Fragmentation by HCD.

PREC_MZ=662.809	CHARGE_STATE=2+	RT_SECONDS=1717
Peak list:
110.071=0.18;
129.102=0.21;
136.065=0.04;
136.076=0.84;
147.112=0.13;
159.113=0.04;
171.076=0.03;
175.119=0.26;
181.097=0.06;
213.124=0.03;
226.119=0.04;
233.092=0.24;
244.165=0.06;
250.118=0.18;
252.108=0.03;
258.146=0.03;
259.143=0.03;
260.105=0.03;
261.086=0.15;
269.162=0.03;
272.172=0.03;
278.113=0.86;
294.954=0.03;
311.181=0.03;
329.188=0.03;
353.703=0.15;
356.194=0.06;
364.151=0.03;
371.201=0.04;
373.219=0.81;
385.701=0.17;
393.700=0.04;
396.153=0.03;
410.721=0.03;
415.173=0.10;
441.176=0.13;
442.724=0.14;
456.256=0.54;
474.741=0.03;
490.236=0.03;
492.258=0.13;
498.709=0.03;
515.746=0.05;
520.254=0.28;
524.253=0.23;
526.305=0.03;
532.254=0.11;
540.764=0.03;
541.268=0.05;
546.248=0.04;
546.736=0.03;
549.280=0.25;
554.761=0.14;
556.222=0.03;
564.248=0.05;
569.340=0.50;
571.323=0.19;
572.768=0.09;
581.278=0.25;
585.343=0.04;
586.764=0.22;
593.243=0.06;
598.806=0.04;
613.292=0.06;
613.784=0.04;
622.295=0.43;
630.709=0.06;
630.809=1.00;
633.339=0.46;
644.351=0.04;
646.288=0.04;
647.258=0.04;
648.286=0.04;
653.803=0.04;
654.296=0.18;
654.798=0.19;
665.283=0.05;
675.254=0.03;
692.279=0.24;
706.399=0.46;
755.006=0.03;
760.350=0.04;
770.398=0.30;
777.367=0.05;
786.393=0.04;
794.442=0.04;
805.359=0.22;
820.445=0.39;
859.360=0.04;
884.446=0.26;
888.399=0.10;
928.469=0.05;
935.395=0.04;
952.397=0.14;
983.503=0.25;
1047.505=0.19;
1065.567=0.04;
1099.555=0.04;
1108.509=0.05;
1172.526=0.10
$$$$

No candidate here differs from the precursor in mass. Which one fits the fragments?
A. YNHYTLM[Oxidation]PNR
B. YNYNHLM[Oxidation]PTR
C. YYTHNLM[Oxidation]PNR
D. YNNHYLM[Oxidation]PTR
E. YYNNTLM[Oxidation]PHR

B, that is, YNYNHLM[Oxidation]PTR. b and y ions that find a matching peak: 6 for A, 16 for B, 2 for C, 11 for D and 7 for E.

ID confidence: almost certain
Peak labels: [(175.119, "y1"), (373.219, "y3"), (520.254, "y4"), (633.339, "y5"), (770.398, "y6"), (385.701, "y6++"), (884.446, "y7"), (442.724, "y7++"), (1047.505, "y8"), (524.253, "y8++"), (581.278, "y9++"), (278.113, "b2"), (441.176, "b3"), (692.279, "b5"), (805.359, "b6"), (952.397, "b7"), (259.143, "y2-NH3"), (356.194, "y3-NH3"), (456.256, "y4-CH4SO"), (569.340, "y5-CH4SO"), (706.399, "y6-CH4SO"), (353.703, "y6-CH4SO++"), (820.445, "y7-CH4SO"), (410.721, "y7-CH4SO++"), (983.503, "y8-CH4SO"), (492.258, "y8-CH4SO++"), (515.746, "y8-NH3++"), (549.280, "y9-CH4SO++"), (572.768, "y9-NH3++"), (260.105, "b2-H2O"), (261.086, "b2-NH3"), (675.254, "b5-NH3"), (888.399, "b7-CH4SO"), (250.118, "a2"), (777.367, "a6"), (630.809, "precursor-CH4SO++"), (653.803, "precursor-H2O++"), (654.296, "precursor-NH3++"), (252.108, "int. NH"), (415.173, "int. YNH"), (110.071, "immonium H"), (136.076, "immonium Y"), (654.798, "precursor-NH3++ 13C")]